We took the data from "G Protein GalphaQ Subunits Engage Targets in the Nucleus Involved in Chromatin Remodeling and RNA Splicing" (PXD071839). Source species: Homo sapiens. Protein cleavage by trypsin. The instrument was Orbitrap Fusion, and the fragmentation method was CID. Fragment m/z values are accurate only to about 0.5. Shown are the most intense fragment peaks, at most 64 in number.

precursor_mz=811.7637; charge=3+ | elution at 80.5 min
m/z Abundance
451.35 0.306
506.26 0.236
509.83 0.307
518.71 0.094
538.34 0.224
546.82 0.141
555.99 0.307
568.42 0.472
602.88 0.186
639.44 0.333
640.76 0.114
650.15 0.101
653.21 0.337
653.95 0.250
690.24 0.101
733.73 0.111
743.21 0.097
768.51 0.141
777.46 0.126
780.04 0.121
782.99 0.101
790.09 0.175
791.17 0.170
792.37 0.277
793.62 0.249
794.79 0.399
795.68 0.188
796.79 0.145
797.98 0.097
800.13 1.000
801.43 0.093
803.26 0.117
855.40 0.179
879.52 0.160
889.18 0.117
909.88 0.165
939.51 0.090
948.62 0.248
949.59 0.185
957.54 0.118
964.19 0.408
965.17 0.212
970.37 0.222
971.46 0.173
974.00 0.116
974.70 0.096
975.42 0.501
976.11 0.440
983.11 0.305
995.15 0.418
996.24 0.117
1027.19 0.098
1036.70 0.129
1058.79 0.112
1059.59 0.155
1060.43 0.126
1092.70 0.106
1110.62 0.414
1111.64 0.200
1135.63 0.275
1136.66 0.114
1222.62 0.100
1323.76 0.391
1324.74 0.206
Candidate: (tmtpro)-QN(deam)QTTSAVSTPASSETSK(tmtpro)
How sure: about even
Also possible: (tmtpro)-QNQ(deam)TTSAVSTPASSETSK(tmtpro), less likely; (tmtpro)-Q(deam)NQTTSAVSTPASSETSK(tmtpro), less likely
Localization is not certain.
Protein match: E3 SUMO-protein ligase RanBP2 (RANBP2, P49792)
Peak assignments, taking the likeliest candidate:
- y1, 451.35
- y2, 538.34
- y8²⁺, 555.99
- b9-H2O²⁺, 602.88
- y3, 639.44
- y10²⁺, 650.15
- y4, 768.51
- b4, 777.46
- b13²⁺, 790.09
- y5, 855.40
- y15²⁺, 879.52
- b15-H2O²⁺, 889.18
- b16-H2O²⁺, 939.51
- b16²⁺, 948.62
- b17-H2O²⁺, 983.11
- y8, 1110.62
- y8 M+1, 1111.64
- b8, 1135.63
- b8 M+1, 1136.66
- b9, 1222.62
- b10, 1323.76
- b10 M+1, 1324.74